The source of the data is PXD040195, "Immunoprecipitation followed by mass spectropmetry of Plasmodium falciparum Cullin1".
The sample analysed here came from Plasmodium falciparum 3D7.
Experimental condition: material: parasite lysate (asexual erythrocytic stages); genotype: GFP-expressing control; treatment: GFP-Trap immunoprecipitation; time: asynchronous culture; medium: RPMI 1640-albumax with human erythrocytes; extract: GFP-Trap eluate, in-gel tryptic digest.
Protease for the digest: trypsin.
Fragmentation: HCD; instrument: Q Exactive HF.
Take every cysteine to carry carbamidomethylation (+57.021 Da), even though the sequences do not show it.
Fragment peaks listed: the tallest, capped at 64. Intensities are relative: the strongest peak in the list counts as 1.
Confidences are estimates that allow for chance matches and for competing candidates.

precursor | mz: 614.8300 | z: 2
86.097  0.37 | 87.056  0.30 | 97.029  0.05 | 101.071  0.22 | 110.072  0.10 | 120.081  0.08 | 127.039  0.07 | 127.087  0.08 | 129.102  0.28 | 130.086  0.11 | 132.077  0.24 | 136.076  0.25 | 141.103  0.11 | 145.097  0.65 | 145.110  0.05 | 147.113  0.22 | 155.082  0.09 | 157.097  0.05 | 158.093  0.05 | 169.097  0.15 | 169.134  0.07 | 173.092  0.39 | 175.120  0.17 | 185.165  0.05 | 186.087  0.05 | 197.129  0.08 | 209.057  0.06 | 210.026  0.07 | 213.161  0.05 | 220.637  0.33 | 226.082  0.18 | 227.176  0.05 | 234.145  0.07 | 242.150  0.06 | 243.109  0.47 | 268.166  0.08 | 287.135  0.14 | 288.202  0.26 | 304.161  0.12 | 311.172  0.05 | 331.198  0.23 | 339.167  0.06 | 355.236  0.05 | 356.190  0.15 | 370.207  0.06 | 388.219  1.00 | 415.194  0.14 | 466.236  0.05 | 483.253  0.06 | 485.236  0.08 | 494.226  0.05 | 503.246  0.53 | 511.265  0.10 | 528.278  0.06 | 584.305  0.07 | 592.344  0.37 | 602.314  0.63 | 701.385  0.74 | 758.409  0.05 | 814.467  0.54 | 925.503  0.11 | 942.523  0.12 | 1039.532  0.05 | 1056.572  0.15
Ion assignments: 86.097 = imm(L/I), 87.056 = imm(N), 101.071 = imm(Q), 129.102 = y1-H2O, 130.086 = y1-NH3, 145.097 = a2, 147.113 = y1, 155.082 = b2-H2O, 158.093 = AN-CO internal, 173.092 = b2, 185.165 = LV-CO internal, 186.087 = AN internal, 213.161 = LV internal, 234.145 = y2, 242.150 = QL internal, 243.109 = NQ internal, 287.135 = b3, 331.198 = y3, 356.190 = NQL internal, 370.207 = y4-H2O, 388.219 = y4, 415.194 = b4, 485.236 = y5-H2O, 503.246 = y5, 528.278 = b5, 584.305 = y6-H2O, 602.314 = y6, 701.385 = y7, 814.467 = y8, 925.503 = y9-NH3, 942.523 = y9, 1039.532 = y10-NH3, 1056.572 = y10
Top candidate: TANQLVVDGPSK
ID confidence: 99%
Modifications: none
Elemental formula: C52H89N15O19
Mass error: -0.4 ppm
Cleavages seen: 10 of 11
Organism: Plasmodium falciparum
Measured neutral mass: 1227.645 Da